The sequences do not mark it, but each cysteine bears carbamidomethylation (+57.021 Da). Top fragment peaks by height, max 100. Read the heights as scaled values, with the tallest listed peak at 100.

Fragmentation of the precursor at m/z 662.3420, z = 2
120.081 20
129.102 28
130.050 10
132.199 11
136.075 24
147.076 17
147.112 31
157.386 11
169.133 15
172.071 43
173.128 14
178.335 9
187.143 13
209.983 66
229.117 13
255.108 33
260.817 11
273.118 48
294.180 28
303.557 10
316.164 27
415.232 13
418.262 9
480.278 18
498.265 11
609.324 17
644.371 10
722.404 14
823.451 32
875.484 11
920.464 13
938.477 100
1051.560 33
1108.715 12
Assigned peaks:
- 120.08: Imm-F
- 129.10: y1-H2O
- 147.11: y1
- 172.07: b2
- 229.12: ID internal
- 255.11: b3-H2O
- 273.12: b3
- 294.18: y2
- 480.28: y4
- 609.32: y5
- 722.40: y6
- 823.45: y7
- 920.46: y8-H2O
- 938.48: y8
- 1051.56: y9
Top candidate: GNTIDTLESVFK (0.99)
PTMs: none
Formula: C58H94N14O21
Calculated monoisotopic mass: 1322.6718 Da
Precursor mass error: -1.8 ppm
Explained intensity: 61%
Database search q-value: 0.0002
Protein: NudC domain-containing protein 1 (LOC116296445, A0A6P8I5Q9)
Protein positions: 92-103
Precursor neutral mass: 1322.669 Da
Residues the ladder does not order: G1-N2, S9-V10

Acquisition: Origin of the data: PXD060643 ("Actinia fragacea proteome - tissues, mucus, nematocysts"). Organism of origin: Actinia fragacea. Sample details: extract: SDT buffer protein extract, trypsin digest. Proteolysis: trypsin. Tandem mass spectra were obtained on Q Exactive HF.